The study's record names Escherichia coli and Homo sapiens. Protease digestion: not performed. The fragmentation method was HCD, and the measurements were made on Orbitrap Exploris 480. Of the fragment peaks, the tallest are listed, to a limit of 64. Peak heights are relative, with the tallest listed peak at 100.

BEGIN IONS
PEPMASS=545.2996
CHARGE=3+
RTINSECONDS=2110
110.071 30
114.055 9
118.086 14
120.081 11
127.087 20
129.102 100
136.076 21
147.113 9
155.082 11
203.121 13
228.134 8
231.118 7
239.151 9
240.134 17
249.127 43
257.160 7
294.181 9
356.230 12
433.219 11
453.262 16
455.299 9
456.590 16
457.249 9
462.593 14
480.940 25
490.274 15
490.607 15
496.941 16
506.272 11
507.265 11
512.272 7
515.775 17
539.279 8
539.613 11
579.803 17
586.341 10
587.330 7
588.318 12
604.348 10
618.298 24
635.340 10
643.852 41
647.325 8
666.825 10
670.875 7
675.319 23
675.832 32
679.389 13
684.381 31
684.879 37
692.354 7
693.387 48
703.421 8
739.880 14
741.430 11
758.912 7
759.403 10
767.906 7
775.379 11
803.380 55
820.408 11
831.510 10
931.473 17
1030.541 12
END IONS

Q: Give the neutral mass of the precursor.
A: 1632.877 Da, obtained as 3 × (m/z − 1.00728).

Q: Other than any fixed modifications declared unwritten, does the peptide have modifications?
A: Affirmative: acetylation on the N-terminus.

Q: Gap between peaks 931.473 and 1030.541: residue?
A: With a residue mass of 99.068, valine (V) matches the gap of 99.068.

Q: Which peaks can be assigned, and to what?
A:
| m/z | ion |
|---|---|
| 118.086 | y1 |
| 249.127 | y2 |
| 604.348 | y5 |
| 703.421 | y6 |
| 831.510 | y7 |
| 679.389 | y12²⁺ |
| 453.262 | y12³⁺ |
| 114.055 | b1 |
| 433.219 | b3 |
| 618.298 | b5 |
| 675.319 | b6 |
| 803.380 | b7 |
| 931.473 | b8 |
| 1030.541 | b9 |
| 515.775 | b9²⁺ |
| 579.803 | b10²⁺ |
| 643.852 | b11²⁺ |
| 693.387 | b12²⁺ |
| 758.912 | b13²⁺ |
| 231.118 | y2-H2O |
| 670.875 | y12-NH3²⁺ |
| 507.265 | b9-NH3²⁺ |
| 635.340 | b11-NH3²⁺ |
| 684.381 | b12-H2O²⁺ |
| 684.879 | b12-NH3²⁺ |
| 647.325 | a6 |
| 775.379 | a7 |
| 228.134 | int VQ |
| 257.160 | int QK |
| 356.230 | int QKV |
| 455.299 | int VQKV |
| 136.076 | Y immonium |

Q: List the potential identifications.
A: [Acetyl]-AYRGQGQKVQKVMV (0.99)